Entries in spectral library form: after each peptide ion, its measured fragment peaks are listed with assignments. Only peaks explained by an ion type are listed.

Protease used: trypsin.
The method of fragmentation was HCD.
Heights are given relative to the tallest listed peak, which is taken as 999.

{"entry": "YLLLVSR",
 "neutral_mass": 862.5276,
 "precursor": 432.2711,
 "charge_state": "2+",
 "mz_values": [86.096, 136.075, 158.092, 175.118, 245.126, 249.159, 262.154, 277.154, 361.219, 474.303, 587.388, 700.469],
 "intensity_values": [448, 900, 55, 357, 115, 802, 83, 340, 268, 463, 999, 174],
 "annotation": ["Imm-L/I", "Imm-Y", "y1-NH3", "y1", "y2-NH3", "a2", "y2", "b2", "y3", "y4", "y5", "y6"]}
Conf.: near certain

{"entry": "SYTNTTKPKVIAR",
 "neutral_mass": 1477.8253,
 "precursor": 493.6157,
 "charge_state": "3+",
 "mz_values": [136.075, 175.118, 198.088, 216.098, 223.107, 230.149, 246.156, 251.102, 317.142, 342.232, 359.239, 406.280, 456.802, 458.308, 464.604, 487.611, 507.326, 555.839, 564.348, 605.867, 606.359, 614.871, 683.454, 696.405, 811.549, 912.595, 1013.640],
 "intensity_values": [130, 59, 35, 78, 999, 39, 64, 165, 34, 60, 47, 41, 51, 72, 35, 103, 217, 73, 235, 133, 129, 780, 412, 54, 72, 61, 40],
 "annotation": ["Imm-Y", "y1", "internal TN-H2O", "internal TN", "a2", "internal TK", "y2", "b2", "internal TNT", "y6++", "y3", "y7++", "y8++", "y4", "y12+++", "parent-H2O+++", "y9++", "y10-NH3++", "y10++", "y11-H2O++", "y11-NH3++", "y11++", "y6", "y12++", "y7", "y8", "y9"]}
Conf.: near certain